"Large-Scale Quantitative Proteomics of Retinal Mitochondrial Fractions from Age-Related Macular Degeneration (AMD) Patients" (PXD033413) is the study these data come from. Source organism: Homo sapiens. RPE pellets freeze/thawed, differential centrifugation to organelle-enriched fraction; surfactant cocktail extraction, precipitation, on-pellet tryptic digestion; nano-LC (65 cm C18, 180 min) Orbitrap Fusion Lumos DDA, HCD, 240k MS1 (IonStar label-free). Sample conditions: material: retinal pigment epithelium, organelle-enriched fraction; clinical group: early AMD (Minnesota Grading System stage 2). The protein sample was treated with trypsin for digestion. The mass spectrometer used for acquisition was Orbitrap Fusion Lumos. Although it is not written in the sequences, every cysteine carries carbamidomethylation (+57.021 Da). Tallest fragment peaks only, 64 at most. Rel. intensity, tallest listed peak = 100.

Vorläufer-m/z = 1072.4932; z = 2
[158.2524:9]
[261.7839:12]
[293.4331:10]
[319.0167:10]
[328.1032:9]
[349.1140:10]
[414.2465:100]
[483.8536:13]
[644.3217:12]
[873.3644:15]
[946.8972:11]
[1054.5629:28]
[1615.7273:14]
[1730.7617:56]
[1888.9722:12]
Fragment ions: 414.25 y4+ | 1615.73 b17+ | 1730.76 b18+
Candidate: [+42.0106]-ATTGTPTADRGDAAATDDPAAR
Confidence: 60%